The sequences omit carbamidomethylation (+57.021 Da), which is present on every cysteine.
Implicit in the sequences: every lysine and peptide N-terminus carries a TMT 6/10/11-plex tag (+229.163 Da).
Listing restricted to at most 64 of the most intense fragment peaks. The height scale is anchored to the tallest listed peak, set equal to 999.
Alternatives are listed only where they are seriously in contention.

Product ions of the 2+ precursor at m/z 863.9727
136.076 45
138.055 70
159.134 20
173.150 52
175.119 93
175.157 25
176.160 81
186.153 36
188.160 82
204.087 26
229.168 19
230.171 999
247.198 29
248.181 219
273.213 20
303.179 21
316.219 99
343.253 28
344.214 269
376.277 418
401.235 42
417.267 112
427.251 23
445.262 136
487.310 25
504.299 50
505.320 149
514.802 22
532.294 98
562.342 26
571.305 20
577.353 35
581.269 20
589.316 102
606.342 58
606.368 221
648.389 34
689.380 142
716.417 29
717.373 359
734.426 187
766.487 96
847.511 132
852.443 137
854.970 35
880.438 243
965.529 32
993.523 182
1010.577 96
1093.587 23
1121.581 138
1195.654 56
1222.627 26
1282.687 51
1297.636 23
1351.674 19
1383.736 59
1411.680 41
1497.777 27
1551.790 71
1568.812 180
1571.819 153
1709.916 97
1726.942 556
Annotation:
376.28  y1 +K
505.32  y2 +E
606.37  y3 +T
734.43  y4 +Q
847.51  y5 +L
1010.58  y6 +Y
1195.65  y8 +GQ
1282.69  y9 +S
1383.74  y10 +T
344.21  b1 +N
445.26  b2 +T
532.29  b3 +S
589.32  b4 +G
717.37  b5 +Q
880.44  b6 +Y
993.52  b7 +L
1121.58  b8 +Q
1222.63  b9 +T
1351.67  b10 +E
487.31  y2-H2O
716.42  y4-H2O
427.25  b2-H2O
571.31  b4-H2O
316.22  a1
417.27  a2
504.30  a3
689.38  a5
852.44  a6
965.53  a7
1093.59  a8
854.97  precursor-H2O 2+
1726.94  precursor
136.08  immonium Y
230.17  whole tag
Call: NTSGQYLQTEK (0.99)
Modifications: only the fixed ones
Precursor error: +0.3 ppm
Matched intensity: 75%
Observed mass: 1725.931 Da
Residues the ladder does not order: none

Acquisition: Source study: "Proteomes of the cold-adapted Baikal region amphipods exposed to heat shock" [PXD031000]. The sample was digested using trypsin. The instrument used was Q Exactive. Peaks come from MaxQuant's processed lists, in which most multiply charged fragments are given as 1+.